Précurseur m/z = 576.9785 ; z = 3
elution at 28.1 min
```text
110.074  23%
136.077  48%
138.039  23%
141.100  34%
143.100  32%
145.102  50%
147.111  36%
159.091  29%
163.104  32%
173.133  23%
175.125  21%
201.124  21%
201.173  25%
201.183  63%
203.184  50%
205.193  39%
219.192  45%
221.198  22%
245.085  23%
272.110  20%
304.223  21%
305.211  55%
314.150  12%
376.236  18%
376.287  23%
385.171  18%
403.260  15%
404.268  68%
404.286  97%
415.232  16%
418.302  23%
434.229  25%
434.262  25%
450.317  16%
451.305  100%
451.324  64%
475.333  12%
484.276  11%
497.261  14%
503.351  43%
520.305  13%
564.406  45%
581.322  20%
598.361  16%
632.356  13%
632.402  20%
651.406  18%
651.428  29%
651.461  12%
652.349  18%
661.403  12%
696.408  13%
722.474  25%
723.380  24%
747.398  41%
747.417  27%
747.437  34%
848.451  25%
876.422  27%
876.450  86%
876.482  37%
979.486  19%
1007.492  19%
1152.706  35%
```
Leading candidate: (+304.21)-VVEDEMASLK(+304.21), confident
PTMs: an iTRAQ 8-plex tag on the N-terminus and an iTRAQ 8-plex tag on K10 | Chemical formula: C61[13C]14H129N17[15N]2O24S | Precursor mass error: -26.1 ppm | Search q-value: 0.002 | Observed mass: 1727.914 Da
Matched peaks: 451.32 is y1 | 564.41 is y2 | 651.43 is y3 | 722.47 is y4 | 404.29 is b1 | 503.35 is b2 | 632.40 is b3 | 747.42 is b4 | 876.45 is b5 | 1007.49 is b6 | 376.29 is a1 | 305.21 is whole tag

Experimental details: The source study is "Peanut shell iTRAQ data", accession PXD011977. Derived from Arachis hypogaea. Digestion enzyme: trypsin. Data were collected on TripleTOF 5600.